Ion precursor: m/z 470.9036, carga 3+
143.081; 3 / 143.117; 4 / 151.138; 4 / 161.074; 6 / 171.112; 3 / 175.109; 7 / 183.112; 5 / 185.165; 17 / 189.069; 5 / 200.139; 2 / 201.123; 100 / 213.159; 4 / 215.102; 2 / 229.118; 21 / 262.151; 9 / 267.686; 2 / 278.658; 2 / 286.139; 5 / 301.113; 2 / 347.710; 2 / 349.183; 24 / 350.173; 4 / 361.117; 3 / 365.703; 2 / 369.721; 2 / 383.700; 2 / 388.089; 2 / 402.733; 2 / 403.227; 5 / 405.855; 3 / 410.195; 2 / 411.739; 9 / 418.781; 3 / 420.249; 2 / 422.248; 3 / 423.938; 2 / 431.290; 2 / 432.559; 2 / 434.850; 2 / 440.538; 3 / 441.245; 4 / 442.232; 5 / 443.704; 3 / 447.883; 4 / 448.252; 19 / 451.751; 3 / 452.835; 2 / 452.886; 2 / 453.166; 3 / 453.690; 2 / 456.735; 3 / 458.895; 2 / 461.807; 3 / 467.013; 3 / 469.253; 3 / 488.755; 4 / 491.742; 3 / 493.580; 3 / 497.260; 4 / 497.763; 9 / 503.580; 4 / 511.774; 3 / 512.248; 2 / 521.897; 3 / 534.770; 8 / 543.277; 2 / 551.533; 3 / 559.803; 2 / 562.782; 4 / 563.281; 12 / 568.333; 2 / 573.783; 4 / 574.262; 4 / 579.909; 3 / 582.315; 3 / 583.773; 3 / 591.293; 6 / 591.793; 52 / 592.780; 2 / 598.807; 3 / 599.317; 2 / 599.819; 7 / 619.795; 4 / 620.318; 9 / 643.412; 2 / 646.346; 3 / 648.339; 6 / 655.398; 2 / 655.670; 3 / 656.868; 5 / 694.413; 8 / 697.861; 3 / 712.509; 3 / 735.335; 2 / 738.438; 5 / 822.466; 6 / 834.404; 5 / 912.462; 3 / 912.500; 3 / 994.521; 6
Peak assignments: 151.138 is y1 +K(+4), 822.466 is y7, 411.739 is y7²⁺, 469.253 is y8²⁺ +D, 534.770 is y9²⁺ +M, 591.793 is y10²⁺ +N, 648.339 is y11²⁺ +L, 432.559 is y11³⁺, 229.118 is b2 +DL, 402.733 is y7-H2O²⁺, 403.227 is y7-NH3²⁺, 201.123 is a2, 361.117 is int(NMD)
What it could be: {"DLNMDC(cam)VVAEIK(+4)": 0.80}
Precursor neutral mass: 1409.689 Da

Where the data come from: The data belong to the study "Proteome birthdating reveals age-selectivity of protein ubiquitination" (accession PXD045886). Species: Homo sapiens. Enzyme used for proteolysis: trypsin. Note that the data were acquired on Orbitrap Fusion Lumos with HCD fragmentation.